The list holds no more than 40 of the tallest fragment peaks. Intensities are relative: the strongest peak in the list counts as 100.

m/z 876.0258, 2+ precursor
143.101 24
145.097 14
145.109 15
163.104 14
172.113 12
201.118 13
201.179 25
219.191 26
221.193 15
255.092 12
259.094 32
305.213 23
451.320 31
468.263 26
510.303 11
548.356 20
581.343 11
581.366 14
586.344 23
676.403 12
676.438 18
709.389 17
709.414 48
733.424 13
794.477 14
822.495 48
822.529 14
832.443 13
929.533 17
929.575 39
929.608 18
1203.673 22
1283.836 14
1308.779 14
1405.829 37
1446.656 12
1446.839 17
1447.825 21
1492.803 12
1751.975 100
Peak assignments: y1 +K[iTRAQ8plex] (451.320); y6 (929.575); b2 +[iTRAQ8plex]-YL (581.366); b3 +Q (709.414); b4 +I (822.495); intact tag (305.213)
Proposed peptide: [iTRAQ8plex]-YLQIPVNAPK[iTRAQ8plex]
How sure: about even
Next best: [iTRAQ8plex]-YLQLPVNAPK[iTRAQ8plex], less likely
These differ only by I and L, which have the same mass.

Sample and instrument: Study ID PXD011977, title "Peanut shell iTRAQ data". The sample is from Arachis hypogaea. Conditions of this sample: run type: fraction series; material: shell; extract: high-pH reversed-phase peptide fraction; itraq channels: mixed treatment conditions. For digestion, trypsin was used. MS instrument: TripleTOF 5600.